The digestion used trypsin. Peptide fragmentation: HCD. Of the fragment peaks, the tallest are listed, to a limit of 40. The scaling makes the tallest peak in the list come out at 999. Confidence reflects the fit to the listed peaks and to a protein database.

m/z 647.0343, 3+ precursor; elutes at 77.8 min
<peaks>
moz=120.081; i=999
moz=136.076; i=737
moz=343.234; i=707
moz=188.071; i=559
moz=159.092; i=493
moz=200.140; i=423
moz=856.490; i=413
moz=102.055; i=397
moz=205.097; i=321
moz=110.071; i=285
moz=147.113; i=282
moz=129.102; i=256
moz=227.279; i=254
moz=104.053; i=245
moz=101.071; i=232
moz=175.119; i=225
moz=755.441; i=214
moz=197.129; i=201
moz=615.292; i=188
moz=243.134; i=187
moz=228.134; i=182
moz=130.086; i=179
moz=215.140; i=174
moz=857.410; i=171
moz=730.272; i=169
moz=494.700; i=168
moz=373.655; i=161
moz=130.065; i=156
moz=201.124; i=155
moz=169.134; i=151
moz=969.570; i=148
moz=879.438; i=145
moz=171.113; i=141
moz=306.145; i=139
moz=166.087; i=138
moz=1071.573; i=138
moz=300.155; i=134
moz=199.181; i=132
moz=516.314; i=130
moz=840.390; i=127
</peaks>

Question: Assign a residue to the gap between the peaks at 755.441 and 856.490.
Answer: It works out to 101.049, which fits threonine (T) (residue mass 101.048).

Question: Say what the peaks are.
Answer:
  101.071 Q immonium
  102.055 E immonium
  104.053 M immonium
  129.102 y1-H2O
  130.086 y1-NH3
  147.113 y1
  200.140 a2
  228.134 b2
  343.234 y3
  615.292 b5
  755.441 y7
  840.390 b7-NH3
  856.490 y8
  969.570 y9

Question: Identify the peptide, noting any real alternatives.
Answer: NIQQMLEILTAQNVPVK
Certainty: 90%